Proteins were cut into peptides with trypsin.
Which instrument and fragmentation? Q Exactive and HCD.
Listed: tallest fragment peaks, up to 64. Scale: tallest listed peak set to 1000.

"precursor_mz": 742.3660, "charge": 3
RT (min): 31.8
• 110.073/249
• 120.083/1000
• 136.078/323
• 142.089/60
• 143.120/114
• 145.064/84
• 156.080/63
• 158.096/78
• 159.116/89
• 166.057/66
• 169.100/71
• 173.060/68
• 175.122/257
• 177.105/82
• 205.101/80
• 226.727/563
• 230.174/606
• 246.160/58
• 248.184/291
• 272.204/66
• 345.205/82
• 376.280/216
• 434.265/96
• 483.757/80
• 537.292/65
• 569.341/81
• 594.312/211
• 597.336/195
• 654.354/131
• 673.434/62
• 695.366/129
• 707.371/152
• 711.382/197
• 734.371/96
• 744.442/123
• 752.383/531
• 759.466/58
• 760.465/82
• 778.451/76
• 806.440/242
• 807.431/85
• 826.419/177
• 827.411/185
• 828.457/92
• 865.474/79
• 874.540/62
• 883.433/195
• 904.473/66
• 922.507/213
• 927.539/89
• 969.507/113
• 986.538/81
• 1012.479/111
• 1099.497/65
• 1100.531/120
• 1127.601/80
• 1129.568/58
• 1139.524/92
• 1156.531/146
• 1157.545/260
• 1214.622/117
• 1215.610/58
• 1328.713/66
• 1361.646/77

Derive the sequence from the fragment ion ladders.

The precursor, m/z 742.3660 with charge state 3+, has neutral mass 2224.076 Da.

y ions read from the C-terminal end; the starting point is water plus a proton (19.018):
y1 175.122: +156.104 = R
y2 246.160: +71.038 = A
y ion 537.292: +291.132 = a gap, perhaps Q + Y
y ion 594.312: +57.020 = G
y ion 695.366: +101.054 = T
y ion 752.383: +57.017 = G
y ion 865.474: +113.091 = L/I
y ion 922.507: +57.033 = G
The gap from the last y ion to the whole peptide (MH+) is 1302.58, which corresponds to an unassigned stretch

b series read N-terminus first; origin at a proton (1.007):
b2 434.265: +433.258 = a gap, perhaps F + G, after taking off the terminal +229.16
b3 597.336: +163.071 = Y
b4 654.354: +57.018 = G
b5 711.382: +57.028 = G
b6 826.419: +115.037 = a gap consistent with D
b7 883.433: +57.014 = G
b8 1012.479: +129.046 = E
b9 1099.497: +87.018 = S
b10 1156.531: +57.034 = G

Across the two ladders, b 1156.531 to the complement of y 922.507: 147.05 = F

Putting the steps together: (433.258 Da)YGG(115.037 Da)GESGFGLGTG(291.132 Da)AR. This is not a full sequence. I and L are not distinguished.

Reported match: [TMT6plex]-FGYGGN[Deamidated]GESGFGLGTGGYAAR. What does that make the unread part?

The gap of 433.258 is [TMT6plex]-FG, calculated 433.253.
The gap of 115.037 is N[Deamidated], calculated 115.027.
The gap of 291.132 is GYA, calculated 291.122.
Whole peptide: calculated 2224.039 Da, measured 2224.076.

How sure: 99%
Peak identities:
- imm(F), 120.083
- tag ion, 230.174
- y8, 752.383
- imm(Y), 136.078
- y1, 175.122
- y10, 922.507
- y6, 594.312
- b5, 711.382
- b3, 597.336
- b7, 883.433
- b6 M+1, 827.411
- b6, 826.419
- b10, 1156.531
- b4, 654.354
- y7, 695.366
- b8, 1012.479
- b2, 434.265
- y8-H2O, 734.371
- b10-NH3, 1139.524
- int(SG), 145.064
- int(GF-CO), 177.105
- a3, 569.341
- int(GF), 205.101
- y9, 865.474
- y1-NH3, 158.096
- int(GN[Deamidated]), 173.060
- y10-H2O, 904.473
- b9, 1099.497
- y5, 537.292
- y2, 246.160